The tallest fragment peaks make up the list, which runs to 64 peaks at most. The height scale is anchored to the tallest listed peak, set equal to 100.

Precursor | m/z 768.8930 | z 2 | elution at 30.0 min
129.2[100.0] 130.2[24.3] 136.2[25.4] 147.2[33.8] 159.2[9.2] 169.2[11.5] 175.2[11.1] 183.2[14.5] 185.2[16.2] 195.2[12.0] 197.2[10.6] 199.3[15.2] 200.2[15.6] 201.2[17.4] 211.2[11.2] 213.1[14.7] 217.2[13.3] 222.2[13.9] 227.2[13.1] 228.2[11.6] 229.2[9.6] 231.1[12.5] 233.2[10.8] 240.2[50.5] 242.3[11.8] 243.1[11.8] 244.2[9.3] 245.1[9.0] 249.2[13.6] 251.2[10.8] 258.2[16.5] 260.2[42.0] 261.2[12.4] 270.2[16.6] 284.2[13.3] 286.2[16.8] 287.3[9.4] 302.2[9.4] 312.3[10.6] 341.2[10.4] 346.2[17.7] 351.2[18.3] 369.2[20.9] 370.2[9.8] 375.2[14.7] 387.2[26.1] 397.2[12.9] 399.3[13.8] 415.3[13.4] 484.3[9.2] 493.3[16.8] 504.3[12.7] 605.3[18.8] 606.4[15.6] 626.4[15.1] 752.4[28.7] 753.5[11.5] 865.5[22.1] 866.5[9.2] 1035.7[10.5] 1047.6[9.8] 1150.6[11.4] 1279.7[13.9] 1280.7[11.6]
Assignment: EKEDGIIFTEDLK
How sure: almost certain, 99%
Theoretical neutral mass: 1535.7719 Da; Precursor mass error: -0.3 ppm; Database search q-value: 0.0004; Protein match: Pentatricopeptide repeat-containing protein 2, mitochondrial (LOC552071, A0A7M7GLW3); Residues: 71-83; Termini: one end was not made by the enzyme
Annotation: 129.2 y1-H2O, 240.2 b2-H2O, 260.2 y2, 147.2 y1, 752.4 y6, 387.2 b3, 865.5 y7, 369.2 b3-H2O, 605.3 y5, 258.2 b2, 375.2 y3, 1279.7 y11, 504.3 y4, 242.3 y2-H2O, 1280.7 y11 13C, 753.5 y6 13C, 1150.6 y10, 1035.7 y9, 866.5 y7 13C, 484.3 b4-H2O

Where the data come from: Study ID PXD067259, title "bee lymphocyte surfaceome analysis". The sample under study is from Apis mellifera. Conditions of this sample: material: hemocytes; extract: cell-surface tryptic shaving peptides. Enzyme used for proteolysis: trypsin. How were the spectra acquired? On Orbitrap Exploris 240, using HCD. Low-resolution MS/MS; allow 0.5 m/z on fragment masses.